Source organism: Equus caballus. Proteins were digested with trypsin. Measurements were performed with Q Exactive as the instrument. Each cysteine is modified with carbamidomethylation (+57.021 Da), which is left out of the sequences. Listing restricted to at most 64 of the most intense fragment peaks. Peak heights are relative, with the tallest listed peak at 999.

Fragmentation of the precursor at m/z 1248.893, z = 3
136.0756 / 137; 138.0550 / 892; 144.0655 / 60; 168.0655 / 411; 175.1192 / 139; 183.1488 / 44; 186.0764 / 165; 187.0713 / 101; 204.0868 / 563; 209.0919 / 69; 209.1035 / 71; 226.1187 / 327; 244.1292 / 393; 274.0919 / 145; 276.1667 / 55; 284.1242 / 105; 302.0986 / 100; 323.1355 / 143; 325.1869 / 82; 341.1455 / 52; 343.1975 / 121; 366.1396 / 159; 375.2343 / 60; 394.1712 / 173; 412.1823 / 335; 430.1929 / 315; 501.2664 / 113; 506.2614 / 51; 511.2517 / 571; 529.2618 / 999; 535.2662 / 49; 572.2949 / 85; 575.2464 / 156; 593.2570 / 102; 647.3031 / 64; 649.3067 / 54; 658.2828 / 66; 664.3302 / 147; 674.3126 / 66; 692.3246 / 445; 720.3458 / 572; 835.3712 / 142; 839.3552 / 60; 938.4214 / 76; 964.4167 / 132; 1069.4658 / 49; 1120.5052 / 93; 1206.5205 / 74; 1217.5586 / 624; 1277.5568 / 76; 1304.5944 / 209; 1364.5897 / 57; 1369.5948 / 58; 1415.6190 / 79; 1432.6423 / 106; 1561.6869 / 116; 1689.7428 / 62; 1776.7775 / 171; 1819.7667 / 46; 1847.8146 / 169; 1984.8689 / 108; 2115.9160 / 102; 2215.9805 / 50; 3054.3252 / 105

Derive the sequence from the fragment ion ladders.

The neutral mass is 3743.657 Da for the 3+ precursor at m/z 1248.893.

From a start of water plus a proton (19.018), the y ions read from the C-terminal end:
y1 175.1192: +156.1014 = R
y2 276.1667: +101.0475 = T
y3 375.2343: +99.0676 = V
y4 535.2662: +160.0319 = C(+57.02)
y5 649.3067: +114.0405 = N
y6 720.3458: +71.0391 = A
y7 835.3712: +115.0254 = D
y8 964.4167: +129.0455 = E
y? 1120.5052: +156.0885 = a gap that fits R, or G + V (order open)
y? 1217.5586: +97.0534 = P
y? 1304.5944: +87.0358 = S
y? 1432.6423: +128.0479 = Q
y? 1561.6869: +129.0446 = E
y? 1689.7428: +128.0559 = Q
y? 1776.7775: +87.0347 = S
y? 1847.8146: +71.0371 = A
y? 1984.8689: +137.0543 = H
y? 2115.9160: +131.0471 = M
Mass difference, last y ion to MH+: 1628.75 = a gap that this step does not resolve

b series, read from the N-terminus, starting from a proton (1.007):
b? 187.0713: +186.0640 = a gap that fits W, or A + D, or E + G (order open)
b? 302.0986: +115.0273 = D
b? 430.1929: +128.0943 = K
b? 529.2618: +99.0689 = V
b? 692.3246: +163.0628 = Y

Across the two ladders, b 692.3246 to the complement of y 2115.9160: 937.43 = a gap that this step does not resolve

From these steps alone: [gap 186.0640]DKVY[gap 937.43]MHASQEQSP[gap 156.0885]EDANCVTR.

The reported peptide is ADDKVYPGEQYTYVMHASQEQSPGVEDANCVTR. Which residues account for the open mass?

Gap 186.0640 -> AD (186.064)
Gap 937.43 -> PGEQYTYV (937.418)
Gap 156.0885 -> GV (156.090)
Its calculated mass is 3743.647 Da, and the precursor gives 3743.657.

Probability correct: 0.99
Fragment assignments: y1+ at 175.1192, y2+ at 276.1667, y3+ at 375.2343, y4+ at 535.2662, y5+ at 649.3067, y6+ at 720.3458, y7+ at 835.3712, y8+ at 964.4167, y10+ at 1120.5052, y11+ at 1217.5586, y12+ at 1304.5944, y13+ at 1432.6423, y14+ at 1561.6869, y15+ at 1689.7428, y16+ at 1776.7775, y17+ at 1847.8146, y18+ at 1984.8689, y19+ at 2115.9160, b2+ at 187.0713, b3+ at 302.0986, b4+ at 430.1929, b5+ at 529.2618, b6+ at 692.3246, y13-NH3+ at 1415.6190, b4-H2O+ at 412.1823, b5-H2O+ at 511.2517, b6-H2O+ at 674.3126, a5+ at 501.2664, a6+ at 664.3302, HA internal at 209.1035, DK internal at 244.1292, PGE internal at 284.1242, DKV internal at 343.1975, DKVY internal at 506.2614, PGEQY internal at 575.2464, imm. Y at 136.0756